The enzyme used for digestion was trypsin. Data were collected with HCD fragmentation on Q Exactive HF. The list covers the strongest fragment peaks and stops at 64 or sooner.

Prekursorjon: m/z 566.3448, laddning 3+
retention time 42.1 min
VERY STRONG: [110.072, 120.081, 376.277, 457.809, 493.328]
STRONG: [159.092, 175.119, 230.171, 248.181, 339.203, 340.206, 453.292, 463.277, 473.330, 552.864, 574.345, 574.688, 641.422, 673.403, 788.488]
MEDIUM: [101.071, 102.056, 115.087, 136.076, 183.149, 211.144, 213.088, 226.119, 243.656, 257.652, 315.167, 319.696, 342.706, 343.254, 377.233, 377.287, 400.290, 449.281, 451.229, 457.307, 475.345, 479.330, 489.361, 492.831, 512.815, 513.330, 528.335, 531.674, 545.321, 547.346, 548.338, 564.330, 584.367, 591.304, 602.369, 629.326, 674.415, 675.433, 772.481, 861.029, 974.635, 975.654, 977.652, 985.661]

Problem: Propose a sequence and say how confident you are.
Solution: [TMT6plex]-VAQIFHVAEPK[TMT6plex]
Chance of being right: 99%

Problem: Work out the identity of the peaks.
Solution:
| m/z | ion |
|---|---|
| 101.071 | immonium Q |
| 102.056 | immonium E |
| 110.072 | immonium H |
| 120.081 | immonium F |
| 230.171 | whole tag |
| 376.277 | y1+ |
| 463.277 | b6++ |
| 473.330 | y2+ |
| 512.815 | b7++ |
| 528.335 | b3+ |
| 548.338 | b8++ |
| 584.367 | y3-H2O+ |
| 602.369 | y3+ |
| 641.422 | b4+ |
| 673.403 | y4+ |
| 772.481 | y5+ |
| 788.488 | b5+ |